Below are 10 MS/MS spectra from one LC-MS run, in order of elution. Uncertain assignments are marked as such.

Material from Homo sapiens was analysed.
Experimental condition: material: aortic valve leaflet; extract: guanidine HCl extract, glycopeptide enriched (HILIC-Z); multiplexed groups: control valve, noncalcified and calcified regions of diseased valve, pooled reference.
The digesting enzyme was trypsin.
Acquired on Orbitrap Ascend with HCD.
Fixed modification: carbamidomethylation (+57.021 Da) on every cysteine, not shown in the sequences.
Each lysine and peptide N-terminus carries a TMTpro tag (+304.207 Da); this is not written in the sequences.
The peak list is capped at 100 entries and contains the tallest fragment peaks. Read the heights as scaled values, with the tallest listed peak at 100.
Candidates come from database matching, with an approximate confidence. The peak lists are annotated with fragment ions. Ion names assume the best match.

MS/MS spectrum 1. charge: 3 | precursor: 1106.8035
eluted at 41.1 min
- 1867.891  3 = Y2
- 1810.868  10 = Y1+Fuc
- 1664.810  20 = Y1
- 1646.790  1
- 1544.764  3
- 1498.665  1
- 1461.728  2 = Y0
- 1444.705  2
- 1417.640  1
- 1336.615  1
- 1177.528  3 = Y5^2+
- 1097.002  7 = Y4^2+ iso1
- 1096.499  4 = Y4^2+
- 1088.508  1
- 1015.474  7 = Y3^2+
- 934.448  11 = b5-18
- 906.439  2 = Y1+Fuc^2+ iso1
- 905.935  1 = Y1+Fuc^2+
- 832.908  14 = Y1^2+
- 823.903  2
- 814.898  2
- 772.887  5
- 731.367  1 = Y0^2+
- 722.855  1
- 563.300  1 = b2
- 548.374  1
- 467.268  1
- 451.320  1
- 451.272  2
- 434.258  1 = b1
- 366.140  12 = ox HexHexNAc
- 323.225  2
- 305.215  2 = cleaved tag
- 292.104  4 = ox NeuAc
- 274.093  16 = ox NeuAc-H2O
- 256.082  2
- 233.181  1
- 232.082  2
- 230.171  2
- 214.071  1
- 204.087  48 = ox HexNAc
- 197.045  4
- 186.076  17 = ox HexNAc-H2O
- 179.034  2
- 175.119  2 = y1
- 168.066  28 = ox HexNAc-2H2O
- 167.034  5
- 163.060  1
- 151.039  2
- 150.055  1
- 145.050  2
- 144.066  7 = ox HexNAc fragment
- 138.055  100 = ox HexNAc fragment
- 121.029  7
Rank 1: EEQFN[+1856.6556]STFR (highly likely)
Calculated monoisotopic mass: 3317.3776 Da | Precursor error: +3.3 ppm | Taxon: Homo sapiens

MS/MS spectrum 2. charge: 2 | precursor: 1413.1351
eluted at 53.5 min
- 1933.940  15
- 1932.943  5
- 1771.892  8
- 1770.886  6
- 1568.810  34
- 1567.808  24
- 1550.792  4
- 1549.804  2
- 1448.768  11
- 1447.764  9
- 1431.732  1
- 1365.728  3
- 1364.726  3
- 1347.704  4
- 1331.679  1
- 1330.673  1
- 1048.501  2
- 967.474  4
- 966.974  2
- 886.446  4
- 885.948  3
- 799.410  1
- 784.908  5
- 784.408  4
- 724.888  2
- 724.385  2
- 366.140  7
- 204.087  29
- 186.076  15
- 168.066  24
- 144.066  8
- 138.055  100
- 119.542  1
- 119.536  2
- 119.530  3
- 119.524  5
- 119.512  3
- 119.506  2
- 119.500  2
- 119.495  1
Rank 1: unknown

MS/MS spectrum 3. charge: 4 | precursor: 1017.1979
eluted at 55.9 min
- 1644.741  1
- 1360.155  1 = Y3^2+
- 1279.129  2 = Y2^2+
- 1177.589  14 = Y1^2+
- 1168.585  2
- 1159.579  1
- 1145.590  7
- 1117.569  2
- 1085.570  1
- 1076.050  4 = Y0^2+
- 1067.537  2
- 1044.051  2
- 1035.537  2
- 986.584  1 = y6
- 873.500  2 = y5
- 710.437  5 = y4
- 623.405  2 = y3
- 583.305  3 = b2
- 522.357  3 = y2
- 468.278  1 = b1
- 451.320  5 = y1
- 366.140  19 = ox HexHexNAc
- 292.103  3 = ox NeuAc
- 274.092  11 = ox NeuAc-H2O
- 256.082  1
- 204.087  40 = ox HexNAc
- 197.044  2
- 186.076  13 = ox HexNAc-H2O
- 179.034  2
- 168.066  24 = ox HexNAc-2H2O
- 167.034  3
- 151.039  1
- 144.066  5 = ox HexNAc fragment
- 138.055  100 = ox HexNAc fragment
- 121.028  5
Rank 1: YDFN[+1913.6770]SSM[+15.9949]LYSTAK via the M+1 peak (highly likely)
Calculated monoisotopic mass: 4063.7621 Da | Taxon: Homo sapiens

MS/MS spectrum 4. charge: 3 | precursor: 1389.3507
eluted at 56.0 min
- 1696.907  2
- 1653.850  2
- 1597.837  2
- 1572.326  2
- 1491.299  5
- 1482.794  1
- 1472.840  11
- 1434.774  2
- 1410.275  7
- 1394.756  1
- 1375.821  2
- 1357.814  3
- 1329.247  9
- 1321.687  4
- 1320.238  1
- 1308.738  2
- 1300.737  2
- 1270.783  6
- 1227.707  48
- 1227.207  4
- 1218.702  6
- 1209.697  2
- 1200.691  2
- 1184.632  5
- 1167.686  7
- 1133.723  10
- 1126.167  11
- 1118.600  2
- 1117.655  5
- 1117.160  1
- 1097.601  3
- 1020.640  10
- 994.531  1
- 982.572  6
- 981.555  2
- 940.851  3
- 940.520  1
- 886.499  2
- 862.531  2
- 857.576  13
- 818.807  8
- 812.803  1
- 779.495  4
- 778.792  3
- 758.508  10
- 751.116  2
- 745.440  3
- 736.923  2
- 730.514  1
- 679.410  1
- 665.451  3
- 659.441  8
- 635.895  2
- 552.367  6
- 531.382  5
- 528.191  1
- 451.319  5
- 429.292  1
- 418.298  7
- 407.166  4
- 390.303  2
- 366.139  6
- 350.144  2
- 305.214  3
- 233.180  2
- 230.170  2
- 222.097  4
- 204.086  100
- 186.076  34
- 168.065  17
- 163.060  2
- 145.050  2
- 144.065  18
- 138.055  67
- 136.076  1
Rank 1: no peptide assigned

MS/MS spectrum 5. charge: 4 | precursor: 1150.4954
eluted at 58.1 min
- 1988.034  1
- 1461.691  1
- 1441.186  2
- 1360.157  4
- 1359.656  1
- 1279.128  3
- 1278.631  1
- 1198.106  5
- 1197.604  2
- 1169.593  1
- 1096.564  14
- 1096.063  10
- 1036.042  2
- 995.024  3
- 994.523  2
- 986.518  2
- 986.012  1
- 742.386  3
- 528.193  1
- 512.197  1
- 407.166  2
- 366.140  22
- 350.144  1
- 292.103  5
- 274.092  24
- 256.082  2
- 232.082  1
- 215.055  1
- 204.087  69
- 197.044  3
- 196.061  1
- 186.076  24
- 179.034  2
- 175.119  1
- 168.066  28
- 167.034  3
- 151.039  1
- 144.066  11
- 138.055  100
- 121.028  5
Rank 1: no reliable match

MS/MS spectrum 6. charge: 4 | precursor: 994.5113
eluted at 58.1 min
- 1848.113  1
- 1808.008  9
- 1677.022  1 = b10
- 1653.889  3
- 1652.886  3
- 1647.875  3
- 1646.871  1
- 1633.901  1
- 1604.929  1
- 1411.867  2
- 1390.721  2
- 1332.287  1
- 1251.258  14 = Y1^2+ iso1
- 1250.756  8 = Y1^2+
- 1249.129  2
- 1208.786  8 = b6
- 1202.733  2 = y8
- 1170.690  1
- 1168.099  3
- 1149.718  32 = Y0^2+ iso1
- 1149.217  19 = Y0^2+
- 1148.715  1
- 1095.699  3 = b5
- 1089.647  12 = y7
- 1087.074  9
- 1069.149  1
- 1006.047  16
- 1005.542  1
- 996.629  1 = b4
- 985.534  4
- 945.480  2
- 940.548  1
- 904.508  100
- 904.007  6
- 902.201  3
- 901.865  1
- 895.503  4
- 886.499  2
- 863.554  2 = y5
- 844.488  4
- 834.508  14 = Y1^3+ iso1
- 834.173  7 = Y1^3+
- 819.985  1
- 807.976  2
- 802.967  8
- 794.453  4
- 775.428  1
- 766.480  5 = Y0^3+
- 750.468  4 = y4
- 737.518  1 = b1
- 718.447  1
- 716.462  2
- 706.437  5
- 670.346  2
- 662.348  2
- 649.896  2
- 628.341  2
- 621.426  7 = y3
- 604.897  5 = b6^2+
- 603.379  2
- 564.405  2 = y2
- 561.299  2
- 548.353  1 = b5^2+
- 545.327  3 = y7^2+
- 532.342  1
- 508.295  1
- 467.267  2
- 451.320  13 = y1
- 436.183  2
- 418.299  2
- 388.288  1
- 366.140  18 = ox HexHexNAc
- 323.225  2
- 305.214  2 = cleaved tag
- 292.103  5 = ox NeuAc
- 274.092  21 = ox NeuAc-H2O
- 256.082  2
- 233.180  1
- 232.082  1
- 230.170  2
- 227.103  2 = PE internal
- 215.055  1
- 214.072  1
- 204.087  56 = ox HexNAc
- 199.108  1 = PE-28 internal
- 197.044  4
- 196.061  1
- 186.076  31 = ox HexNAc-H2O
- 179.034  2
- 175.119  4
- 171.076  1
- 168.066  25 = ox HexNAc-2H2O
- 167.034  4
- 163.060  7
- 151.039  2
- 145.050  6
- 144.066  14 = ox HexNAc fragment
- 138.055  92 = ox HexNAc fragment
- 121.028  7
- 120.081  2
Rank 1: KSATVIPEIEGIK, carrying O-linked sugar of composition HexNAc3Hex3NeuAc2 (+1677.587 Da) at an undetermined site (highly likely)

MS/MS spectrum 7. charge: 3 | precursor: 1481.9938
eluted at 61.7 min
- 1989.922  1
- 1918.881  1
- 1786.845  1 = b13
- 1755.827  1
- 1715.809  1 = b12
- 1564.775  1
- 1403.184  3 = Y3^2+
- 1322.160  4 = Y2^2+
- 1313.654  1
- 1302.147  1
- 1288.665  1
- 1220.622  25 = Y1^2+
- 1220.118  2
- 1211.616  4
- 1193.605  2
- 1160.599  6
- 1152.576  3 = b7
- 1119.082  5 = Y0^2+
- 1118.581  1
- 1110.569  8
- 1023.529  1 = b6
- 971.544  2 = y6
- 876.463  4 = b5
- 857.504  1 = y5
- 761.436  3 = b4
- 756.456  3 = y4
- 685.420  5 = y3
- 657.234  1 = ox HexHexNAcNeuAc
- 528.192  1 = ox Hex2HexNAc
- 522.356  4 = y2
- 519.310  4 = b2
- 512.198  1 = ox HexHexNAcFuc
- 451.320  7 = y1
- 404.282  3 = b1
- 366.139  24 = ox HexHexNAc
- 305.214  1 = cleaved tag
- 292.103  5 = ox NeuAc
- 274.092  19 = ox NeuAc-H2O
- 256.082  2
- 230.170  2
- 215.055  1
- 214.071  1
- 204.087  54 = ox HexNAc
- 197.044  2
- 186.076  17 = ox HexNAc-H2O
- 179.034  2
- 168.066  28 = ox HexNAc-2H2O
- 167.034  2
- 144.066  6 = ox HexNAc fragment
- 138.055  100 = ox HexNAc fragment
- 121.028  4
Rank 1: VDLEDFENNTAYAK, glycosylated (about 2206 Da of glycan, composition uncertain), taking the precursor as the M+1 isotope peak (highly likely)

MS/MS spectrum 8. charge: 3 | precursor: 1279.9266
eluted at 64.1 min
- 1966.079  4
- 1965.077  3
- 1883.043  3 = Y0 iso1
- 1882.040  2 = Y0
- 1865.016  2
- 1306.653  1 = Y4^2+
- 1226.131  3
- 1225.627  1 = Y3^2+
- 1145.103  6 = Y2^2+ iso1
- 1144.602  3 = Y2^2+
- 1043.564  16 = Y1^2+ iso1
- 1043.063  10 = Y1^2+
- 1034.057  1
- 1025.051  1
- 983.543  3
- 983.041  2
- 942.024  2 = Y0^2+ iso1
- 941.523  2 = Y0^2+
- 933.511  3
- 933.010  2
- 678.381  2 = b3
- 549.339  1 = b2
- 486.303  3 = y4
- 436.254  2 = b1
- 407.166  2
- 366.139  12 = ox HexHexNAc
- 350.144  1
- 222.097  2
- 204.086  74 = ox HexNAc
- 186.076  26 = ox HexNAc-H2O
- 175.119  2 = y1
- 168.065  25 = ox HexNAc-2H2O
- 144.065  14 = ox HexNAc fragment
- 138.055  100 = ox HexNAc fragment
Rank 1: MIENGSLSFLPTLR plus an N-glycan near 1956 Da; its composition is open (highly likely)

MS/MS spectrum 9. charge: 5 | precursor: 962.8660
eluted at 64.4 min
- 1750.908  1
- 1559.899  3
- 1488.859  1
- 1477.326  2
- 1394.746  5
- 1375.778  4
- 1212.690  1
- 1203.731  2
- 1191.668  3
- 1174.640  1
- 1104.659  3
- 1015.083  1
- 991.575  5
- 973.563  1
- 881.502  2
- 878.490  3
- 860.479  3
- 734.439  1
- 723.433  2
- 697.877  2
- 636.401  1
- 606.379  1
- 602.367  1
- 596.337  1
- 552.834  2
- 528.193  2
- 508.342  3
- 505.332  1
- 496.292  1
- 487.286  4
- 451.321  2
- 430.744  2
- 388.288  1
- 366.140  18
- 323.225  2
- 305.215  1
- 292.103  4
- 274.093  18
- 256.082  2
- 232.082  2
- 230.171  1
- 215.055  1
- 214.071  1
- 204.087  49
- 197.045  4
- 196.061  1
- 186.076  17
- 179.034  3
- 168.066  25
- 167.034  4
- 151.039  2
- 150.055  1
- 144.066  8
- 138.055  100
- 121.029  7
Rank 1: no peptide assigned

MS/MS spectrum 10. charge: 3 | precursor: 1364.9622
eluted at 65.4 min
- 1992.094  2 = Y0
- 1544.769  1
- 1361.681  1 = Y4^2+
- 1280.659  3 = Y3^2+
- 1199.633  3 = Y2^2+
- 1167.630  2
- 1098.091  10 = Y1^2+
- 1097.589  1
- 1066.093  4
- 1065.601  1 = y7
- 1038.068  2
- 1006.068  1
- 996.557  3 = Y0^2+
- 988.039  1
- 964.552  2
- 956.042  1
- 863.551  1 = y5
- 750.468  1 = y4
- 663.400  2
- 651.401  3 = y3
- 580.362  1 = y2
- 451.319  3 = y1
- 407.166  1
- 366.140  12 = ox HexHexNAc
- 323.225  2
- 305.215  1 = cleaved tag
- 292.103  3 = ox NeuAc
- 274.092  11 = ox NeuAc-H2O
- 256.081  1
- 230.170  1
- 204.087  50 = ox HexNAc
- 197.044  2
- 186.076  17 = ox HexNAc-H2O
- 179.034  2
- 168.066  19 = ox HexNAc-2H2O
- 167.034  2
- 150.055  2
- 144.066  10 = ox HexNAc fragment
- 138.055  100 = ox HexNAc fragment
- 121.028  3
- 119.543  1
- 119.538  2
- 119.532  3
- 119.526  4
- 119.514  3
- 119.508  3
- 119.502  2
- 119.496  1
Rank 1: NM[+15.9949]TLFSDLVAEK carrying about 2101 Da of N-glycan of unsettled composition (highly likely)